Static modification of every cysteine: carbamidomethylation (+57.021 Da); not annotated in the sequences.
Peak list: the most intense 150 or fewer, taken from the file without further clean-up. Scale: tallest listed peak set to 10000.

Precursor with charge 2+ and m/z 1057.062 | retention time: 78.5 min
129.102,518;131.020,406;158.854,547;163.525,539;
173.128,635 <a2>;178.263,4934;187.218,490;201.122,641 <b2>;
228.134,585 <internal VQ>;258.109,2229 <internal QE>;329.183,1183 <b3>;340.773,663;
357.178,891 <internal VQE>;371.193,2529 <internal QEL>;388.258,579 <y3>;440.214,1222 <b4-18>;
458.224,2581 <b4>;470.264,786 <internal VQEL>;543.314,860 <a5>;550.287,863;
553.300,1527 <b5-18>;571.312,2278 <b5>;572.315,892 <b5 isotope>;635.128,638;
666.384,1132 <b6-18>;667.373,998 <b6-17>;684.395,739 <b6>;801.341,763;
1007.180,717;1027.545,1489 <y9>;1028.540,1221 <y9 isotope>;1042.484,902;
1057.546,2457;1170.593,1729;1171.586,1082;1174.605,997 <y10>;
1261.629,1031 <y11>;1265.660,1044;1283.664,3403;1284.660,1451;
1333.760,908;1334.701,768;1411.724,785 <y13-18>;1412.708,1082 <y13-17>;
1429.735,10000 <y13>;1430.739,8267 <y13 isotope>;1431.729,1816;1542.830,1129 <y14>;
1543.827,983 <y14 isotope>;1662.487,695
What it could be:
1) TVQELLPASFGPEDLQKIQ (prob. 0.99)
PTMs: none; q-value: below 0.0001; Protein's organism: Mus musculus; Residues the ladder does not order: T1-V2, P7-A8, G11-Q16, K17-Q19

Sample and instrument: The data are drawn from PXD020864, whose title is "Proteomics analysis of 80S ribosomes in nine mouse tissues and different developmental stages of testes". Taxonomy: Mus musculus. Experimental condition: material: kidney; time: adult; extract: 80S ribosome (monosome) proteins. Peptides were produced with trypsin as the protease. The measurements used Orbitrap Fusion Lumos as the mass spectrometer and HCD for fragmentation.